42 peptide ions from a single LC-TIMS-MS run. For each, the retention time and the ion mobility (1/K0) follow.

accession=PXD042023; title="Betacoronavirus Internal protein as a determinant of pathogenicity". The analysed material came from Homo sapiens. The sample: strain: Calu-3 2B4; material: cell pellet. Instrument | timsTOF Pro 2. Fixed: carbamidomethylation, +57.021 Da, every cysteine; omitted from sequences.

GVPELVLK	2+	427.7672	33.1	0.790
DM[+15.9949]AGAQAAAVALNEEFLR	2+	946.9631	44.9	1.152
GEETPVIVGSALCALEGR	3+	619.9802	48.2	0.944
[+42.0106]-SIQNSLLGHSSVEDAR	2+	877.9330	39.5	1.147
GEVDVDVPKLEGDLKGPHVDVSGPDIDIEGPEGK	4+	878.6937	42.5	1.066
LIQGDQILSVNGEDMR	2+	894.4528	38.9	1.104
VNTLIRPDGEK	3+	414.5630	16.9	0.769
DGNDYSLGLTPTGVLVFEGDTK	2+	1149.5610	50.9	1.260
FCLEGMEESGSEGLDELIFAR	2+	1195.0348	52.7	1.279
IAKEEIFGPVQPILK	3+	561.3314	39.6	0.900
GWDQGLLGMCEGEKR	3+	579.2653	35.9	0.881
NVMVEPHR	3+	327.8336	12.0	0.680
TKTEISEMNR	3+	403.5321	11.4	0.750
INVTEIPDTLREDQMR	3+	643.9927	38.4	0.873
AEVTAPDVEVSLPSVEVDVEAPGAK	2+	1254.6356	46.9	1.335
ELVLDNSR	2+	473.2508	19.9	0.840
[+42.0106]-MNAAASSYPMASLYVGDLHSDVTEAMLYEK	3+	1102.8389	53.3	1.308
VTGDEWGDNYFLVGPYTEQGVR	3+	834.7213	47.8	1.025
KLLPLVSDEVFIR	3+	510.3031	44.0	0.824
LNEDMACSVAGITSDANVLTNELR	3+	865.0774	49.3	1.076
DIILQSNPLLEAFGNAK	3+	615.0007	52.8	0.900
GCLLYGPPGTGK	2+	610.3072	28.4	0.901
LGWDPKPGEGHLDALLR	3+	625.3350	38.3	0.912
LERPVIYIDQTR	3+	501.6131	29.3	0.803
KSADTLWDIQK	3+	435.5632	27.3	0.723
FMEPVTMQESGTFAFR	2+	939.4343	44.2	1.129
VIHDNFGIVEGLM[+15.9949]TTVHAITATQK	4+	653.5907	46.9	0.914
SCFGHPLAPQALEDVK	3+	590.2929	33.2	0.837
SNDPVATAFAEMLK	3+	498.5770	49.5	0.825
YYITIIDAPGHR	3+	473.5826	34.5	0.818
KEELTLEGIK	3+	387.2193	25.3	0.714
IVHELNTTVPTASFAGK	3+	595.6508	31.3	0.880
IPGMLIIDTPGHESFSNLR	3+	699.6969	43.2	0.979
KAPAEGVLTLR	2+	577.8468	23.6	0.900
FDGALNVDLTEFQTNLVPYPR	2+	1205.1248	51.4	1.296
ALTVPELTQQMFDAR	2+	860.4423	47.1	1.102
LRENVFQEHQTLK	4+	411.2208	19.3	0.743
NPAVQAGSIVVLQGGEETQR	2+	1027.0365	36.2	1.151
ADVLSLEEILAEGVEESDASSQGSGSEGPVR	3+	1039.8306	53.8	1.067
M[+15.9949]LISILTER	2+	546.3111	38.7	0.901
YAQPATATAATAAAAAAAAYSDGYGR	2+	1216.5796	42.7	1.328
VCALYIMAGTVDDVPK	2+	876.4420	45.4	1.117